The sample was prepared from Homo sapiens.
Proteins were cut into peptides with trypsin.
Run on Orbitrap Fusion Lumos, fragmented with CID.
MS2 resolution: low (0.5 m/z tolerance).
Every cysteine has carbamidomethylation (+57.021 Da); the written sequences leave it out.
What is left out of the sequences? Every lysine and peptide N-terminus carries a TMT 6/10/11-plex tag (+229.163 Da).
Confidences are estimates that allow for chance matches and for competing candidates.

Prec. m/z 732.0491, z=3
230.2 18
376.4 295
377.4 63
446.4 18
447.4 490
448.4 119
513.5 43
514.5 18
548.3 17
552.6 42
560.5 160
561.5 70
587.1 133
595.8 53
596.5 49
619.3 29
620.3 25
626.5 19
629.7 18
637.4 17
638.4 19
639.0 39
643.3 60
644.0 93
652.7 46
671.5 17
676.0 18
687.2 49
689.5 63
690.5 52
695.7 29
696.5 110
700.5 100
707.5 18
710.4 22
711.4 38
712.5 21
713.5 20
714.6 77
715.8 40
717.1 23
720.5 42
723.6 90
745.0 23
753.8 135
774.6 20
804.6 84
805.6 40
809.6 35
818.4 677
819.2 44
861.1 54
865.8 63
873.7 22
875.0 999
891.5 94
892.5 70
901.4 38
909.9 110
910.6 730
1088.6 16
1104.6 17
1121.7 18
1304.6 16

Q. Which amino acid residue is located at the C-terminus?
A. K (lysine).

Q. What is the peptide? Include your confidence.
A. HLEESYDSLSDELAK
Confidence: 0.99

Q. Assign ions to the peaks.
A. y(1) (376.4), y(1) iso1 (377.4), y(2) (447.4), y(2) iso1 (448.4), b(7) 2+ (552.6), y(3) (560.5), y(3) iso1 (561.5), b(8)-H2O 2+ (587.1), b(9)-H2O 2+ (643.3), y(4) (689.5), b(11) 2+ (753.8), y(5) (804.6), y(5) iso1 (805.6), y(6) (891.5), b(14) 2+ (909.9)